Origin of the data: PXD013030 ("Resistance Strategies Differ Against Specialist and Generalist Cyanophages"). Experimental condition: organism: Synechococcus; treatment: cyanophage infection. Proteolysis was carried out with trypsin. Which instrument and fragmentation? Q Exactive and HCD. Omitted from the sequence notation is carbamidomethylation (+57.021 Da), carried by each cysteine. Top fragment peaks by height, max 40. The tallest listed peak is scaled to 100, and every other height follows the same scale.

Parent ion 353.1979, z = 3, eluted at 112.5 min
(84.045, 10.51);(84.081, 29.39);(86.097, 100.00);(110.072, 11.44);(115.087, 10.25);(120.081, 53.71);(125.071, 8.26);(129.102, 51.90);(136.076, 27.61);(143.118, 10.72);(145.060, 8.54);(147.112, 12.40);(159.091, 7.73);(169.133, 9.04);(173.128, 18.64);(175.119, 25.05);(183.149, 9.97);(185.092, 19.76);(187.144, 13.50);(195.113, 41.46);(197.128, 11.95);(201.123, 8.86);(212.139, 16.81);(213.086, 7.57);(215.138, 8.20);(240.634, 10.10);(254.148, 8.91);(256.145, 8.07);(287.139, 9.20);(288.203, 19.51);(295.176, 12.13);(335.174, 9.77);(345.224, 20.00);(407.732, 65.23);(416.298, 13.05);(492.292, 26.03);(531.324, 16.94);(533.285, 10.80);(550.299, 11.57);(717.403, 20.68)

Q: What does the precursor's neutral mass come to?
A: 1056.572 Da, obtained as 3 × (m/z − 1.00728).

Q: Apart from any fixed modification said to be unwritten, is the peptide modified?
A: No reportable modification.

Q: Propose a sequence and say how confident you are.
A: SGVPWDLRK (0.99)

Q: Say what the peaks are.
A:
84.081 imm. K-NH3
86.097 imm. L/I
129.102 y1-H2O
145.060 b2
147.112 y1
159.091 imm. W
254.148 GVP internal
407.732 y6++
416.298 y3
531.324 y4
717.403 y5

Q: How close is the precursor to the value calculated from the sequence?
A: The error is +0.2 ppm relative to the theoretical m/z of 353.1978.

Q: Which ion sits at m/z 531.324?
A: m/z 531.324 = y4; the last 4 residues (DLRK), charge 1+.

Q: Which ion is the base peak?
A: The ion imm. L/I gives the peak at m/z 86.097; it corresponds to the immonium ion of leucine or isoleucine.

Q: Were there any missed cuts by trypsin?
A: Uncut after R8; total 1.